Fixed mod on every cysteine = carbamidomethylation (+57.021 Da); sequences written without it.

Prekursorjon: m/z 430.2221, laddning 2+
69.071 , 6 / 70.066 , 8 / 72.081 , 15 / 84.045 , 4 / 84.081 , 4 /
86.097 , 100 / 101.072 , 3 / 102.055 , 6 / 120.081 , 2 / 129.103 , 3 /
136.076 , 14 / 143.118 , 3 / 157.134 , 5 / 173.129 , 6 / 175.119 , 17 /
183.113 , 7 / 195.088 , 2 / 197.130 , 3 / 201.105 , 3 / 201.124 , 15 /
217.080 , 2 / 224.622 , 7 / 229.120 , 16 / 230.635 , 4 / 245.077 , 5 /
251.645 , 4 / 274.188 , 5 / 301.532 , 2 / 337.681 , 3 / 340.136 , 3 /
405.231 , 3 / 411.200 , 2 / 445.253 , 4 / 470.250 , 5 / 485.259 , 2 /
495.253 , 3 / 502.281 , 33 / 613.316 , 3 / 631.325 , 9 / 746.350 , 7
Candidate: IDEPMVR
Est. probability: 0.99
Modifications: none
Elemental formula: C36H62N10O12S
Monoisotopic mass: 858.4269 Da
Error: +3.1 ppm
Backbone bonds with an ion: 6 of 6
Measured neutral mass: 858.430 Da
Order not shown by the fragments: none
Peak identities: L/I immonium at 86.097 | y4 at 502.281 | y1 at 175.119 | b2 at 229.120 | V immonium at 72.081 | a2 at 201.124 | y5 at 631.325 | P immonium at 70.066 | y6 at 746.350 | E immonium at 102.055 | y2 at 274.188 | int DE at 245.077 | y4 2+ at 251.645 | E-H2O immonium at 84.045 | y5-H2O at 613.316 | y3 at 405.231 | y4-NH3 at 485.259

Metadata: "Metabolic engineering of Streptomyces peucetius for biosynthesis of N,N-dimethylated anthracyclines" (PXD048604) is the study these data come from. The sample is from Streptomyces peucetius subsp. caesius. Digestion enzyme: trypsin. Fragmentation by HCD; spectra measured on Q Exactive HF.